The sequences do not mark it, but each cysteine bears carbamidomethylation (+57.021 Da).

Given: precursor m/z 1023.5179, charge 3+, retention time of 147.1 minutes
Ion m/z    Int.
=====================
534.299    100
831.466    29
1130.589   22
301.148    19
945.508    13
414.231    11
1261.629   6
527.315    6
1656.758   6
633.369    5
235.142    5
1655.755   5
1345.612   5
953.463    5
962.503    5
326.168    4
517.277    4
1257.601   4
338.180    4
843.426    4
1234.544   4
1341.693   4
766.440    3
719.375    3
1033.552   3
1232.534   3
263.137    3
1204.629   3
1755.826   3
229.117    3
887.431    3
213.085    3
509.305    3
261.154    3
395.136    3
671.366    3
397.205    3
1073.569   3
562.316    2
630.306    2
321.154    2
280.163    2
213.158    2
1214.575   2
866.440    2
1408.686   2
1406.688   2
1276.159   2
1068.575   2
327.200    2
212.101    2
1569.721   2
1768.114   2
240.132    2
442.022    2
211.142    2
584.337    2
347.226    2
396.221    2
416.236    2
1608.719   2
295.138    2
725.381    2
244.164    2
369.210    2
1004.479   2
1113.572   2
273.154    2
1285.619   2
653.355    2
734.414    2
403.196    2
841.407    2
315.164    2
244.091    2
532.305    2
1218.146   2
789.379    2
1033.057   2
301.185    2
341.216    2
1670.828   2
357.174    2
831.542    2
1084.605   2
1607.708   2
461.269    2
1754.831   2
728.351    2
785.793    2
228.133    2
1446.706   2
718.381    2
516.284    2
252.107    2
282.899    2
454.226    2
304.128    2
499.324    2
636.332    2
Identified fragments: 338.18 [y2], 534.30 [y4], 633.37 [y5], 734.41 [y6], 831.47 [y7], 416.24 [y7^2], 945.51 [y8], 1073.57 [y9], 1130.59 [y10], 1261.63 [y11], 1408.69 [y12], 1655.76 [y14], 1754.83 [y15], 301.15 [b3], 414.23 [b4], 527.32 [b5], 584.34 [b6], 671.37 [b7], 321.15 [y2-17], 517.28 [y4-17], 396.22 [b4-18], 397.21 [b4-17], 509.31 [b5-18], 653.36 [b7-18], 766.44 [b8-18], 273.15 [a3], 499.32 [a5], 212.10 [internal NP], 213.16 [internal VL], 229.12 [internal DI], 235.14 [internal VY-28], 263.14 [internal VY], 315.16 [internal ISGG], 327.20 [internal NVL], 395.14 [internal SCF], 1656.76 [y14 M+1], 1755.83 [y15 M+1]
Sequence: SNVLLGSISGGTDIVSCFMGQNPTVPVYR
Reliability: 90%
Error: +6.9 ppm | Backbone bonds with an ion: 17 of 28 | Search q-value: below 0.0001 | Organism: Sparus aurata | Measured neutral mass: 3067.532 Da

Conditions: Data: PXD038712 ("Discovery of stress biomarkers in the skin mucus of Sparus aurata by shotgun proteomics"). organism=Sparus aurata. Recorded for this sample: material: skin mucus; treatment: hypoxia. The digest was prepared with trypsin. Tandem mass spectra were obtained on Q Exactive.